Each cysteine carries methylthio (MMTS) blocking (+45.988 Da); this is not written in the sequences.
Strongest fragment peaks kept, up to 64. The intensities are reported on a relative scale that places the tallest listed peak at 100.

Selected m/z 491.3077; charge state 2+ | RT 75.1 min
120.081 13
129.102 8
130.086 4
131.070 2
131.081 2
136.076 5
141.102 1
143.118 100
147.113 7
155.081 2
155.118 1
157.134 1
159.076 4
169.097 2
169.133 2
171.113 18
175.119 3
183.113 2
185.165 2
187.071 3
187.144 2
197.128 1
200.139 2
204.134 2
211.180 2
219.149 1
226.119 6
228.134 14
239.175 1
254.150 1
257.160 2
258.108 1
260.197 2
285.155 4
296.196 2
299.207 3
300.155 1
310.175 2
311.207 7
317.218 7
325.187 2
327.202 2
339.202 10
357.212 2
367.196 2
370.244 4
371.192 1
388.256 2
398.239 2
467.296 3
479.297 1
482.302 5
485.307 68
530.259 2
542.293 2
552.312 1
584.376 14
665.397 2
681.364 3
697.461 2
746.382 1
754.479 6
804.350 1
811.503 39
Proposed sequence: GIGGLVPAGLK (prob. 99%)
Modifications: none
Molecular formula: C45H80N12O12
Backbone bonds with an ion: 9 of 10
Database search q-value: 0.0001
Observed mass: 980.601 Da
Stretches of unproven order: G1-I2
Ions assigned: 129.102 = y1-H2O | 130.086 = y1-NH3 | 141.102 = int(PA-CO) | 143.118 = a2 | 147.113 = y1 | 169.097 = int(PA) | 169.133 = int(VP-CO) | 171.113 = b2 | 197.128 = int(VP) | 200.139 = a3 | 226.119 = int(PAG) | 228.134 = b3 | 257.160 = a4 | 260.197 = y2 | 285.155 = b4 | 299.207 = y3-H2O | 317.218 = y3 | 325.187 = int(VPAG) | 327.202 = int(GGLV) | 339.202 = int(PAGL) | 370.244 = y4-H2O | 388.256 = y4 | 398.239 = b5 | 479.297 = b6-H2O | 482.302 = precursor-H2O++ | 485.307 = y5 | 584.376 = y6 | 665.397 = b8 | 697.461 = y7 | 754.479 = y8 | 811.503 = y9

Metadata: The sample under study is from Marchantia polymorpha. The peptides result from digestion with trypsin. How were the spectra acquired? On Orbitrap Exploris 480, using HCD.